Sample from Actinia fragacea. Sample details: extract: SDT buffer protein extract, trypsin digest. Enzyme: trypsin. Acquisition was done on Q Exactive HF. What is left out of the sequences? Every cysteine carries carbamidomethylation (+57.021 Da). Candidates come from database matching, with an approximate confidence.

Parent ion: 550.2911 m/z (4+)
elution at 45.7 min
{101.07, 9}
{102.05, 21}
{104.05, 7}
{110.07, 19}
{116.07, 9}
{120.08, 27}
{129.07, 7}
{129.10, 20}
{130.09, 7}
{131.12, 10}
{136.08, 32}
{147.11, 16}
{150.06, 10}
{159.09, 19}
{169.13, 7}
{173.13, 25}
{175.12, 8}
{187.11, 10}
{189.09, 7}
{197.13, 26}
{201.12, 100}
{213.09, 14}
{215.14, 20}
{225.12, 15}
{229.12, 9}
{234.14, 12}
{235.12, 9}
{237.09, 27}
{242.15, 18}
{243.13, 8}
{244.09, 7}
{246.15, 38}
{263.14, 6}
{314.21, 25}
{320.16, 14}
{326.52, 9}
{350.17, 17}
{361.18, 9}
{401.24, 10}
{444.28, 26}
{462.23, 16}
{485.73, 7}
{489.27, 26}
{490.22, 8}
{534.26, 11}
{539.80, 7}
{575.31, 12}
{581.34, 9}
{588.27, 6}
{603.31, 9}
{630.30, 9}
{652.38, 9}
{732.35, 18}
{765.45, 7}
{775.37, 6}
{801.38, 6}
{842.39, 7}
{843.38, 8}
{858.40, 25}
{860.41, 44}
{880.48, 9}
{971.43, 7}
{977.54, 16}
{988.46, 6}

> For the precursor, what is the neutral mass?
Take the m/z, subtract 1.00728, multiply what remains by 4, and you get 2197.135 Da.

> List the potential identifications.
ELEPHVNGPFTPDLAHPISK
Certainty: high
Other candidates: -

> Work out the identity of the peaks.
120.08 [immonium F], 444.28 [y4+], 489.27 [y9++], 858.40 [b8-H2O+], 102.05 [a1+], 129.10 [y1-H2O+], 215.14 [a2+], 110.07 [immonium H], 977.54 [y9+], 147.11 [y1+], 225.12 [b2-H2O+], 234.14 [y2+], 534.26 [internal PDLAH], 326.52 [y9+++], 880.48 [y8+], 652.38 [y6+], 581.34 [y5+], 243.13 [b2+], 130.09 [y1-NH3+], 539.80 [y10++], 765.45 [y7+], 588.27 [b5-H2O+], 801.38 [b7-H2O+]